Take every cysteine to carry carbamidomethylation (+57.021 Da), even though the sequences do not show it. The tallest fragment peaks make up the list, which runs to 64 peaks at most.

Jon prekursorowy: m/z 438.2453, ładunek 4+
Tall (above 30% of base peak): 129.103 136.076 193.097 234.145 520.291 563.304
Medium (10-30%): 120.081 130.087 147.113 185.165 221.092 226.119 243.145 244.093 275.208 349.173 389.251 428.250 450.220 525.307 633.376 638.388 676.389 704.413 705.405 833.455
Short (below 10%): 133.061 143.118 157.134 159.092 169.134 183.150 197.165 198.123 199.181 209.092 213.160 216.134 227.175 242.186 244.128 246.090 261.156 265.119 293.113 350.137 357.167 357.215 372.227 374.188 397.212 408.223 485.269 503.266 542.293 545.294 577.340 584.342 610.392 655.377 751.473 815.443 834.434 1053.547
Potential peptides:
#1 VLKDQIGYEALMNKK (99%)
PTMs: none
Chemical formula: C78H132N20O23S
Theoretical neutral mass: 1748.9495 Da
Error: +1.5 ppm
Share of listed intensity explained: 46%
Backbone bonds with an ion: 10 of 14
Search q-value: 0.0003
Observed mass: 1748.952 Da
Marked peaks:
- y1-H2O, 129.103
- y1-NH3, 130.087
- imm Y, 136.076
- y1, 147.113
- a2, 185.165
- b2, 213.160
- y2, 275.208
- internal GYE, 350.137
- internal LKD, 357.215
- y3-NH3, 372.227
- internal MNK, 374.188
- y3, 389.251
- y7-H2O^2, 408.223
- internal LKDQ, 485.269
- y4-NH3, 503.266
- y4, 520.291
- b5, 584.342
- y5, 633.376
- y6, 704.413
- y7-H2O, 815.443
- y7, 833.455
- y9, 1053.547

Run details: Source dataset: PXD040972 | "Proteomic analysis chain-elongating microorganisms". Experimental condition: organism: Clostridium kluyveri-dominated enrichment culture; material: cell pellet; medium: mineral medium. The digestion used trypsin. Setup: Q Exactive, HCD.